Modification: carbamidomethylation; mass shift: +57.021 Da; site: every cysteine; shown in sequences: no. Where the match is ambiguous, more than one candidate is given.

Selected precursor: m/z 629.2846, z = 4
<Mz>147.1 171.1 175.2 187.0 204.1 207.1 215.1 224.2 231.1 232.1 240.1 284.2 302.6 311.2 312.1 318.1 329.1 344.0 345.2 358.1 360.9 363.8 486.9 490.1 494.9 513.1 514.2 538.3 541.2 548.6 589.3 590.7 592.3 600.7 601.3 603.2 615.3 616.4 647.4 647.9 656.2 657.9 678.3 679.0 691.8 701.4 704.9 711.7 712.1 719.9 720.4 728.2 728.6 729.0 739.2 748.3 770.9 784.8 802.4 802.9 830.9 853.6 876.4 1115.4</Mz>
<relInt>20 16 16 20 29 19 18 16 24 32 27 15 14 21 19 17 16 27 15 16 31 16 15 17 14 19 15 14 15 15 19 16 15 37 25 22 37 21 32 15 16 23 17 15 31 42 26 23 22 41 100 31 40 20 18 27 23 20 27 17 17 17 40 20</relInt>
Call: CAEENCFM[+15.9949]QQSQEKINLNVR
Conf.: 0.99
Chemical formula: C101H164N32O37S3
Theoretical neutral mass: 2513.1097 Da
Mass error: -0.2 ppm
Species: Mus musculus
Measured neutral mass: 2513.109 Da
Residues whose order the peaks leave open: C1-A2, N5-C6, M8-Q10, Q12-K14, N16-V19
Fragment assignments: 175.2 [y1]; 204.1 [a2]; 232.1 [b2]; 360.9 [b3]; 490.1 [b4]; 600.7 [y10(2+)]; 615.3 [y5]; 657.9 [b10(2+)]; 701.4 [b11(2+)]; 728.6 [y6]; 802.4 [y13(2+)]; 876.4 [y14(2+)]

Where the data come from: This one is from Mus musculus. The protease here was trypsin. The fragment scans are low resolution (about ±0.5 m/z).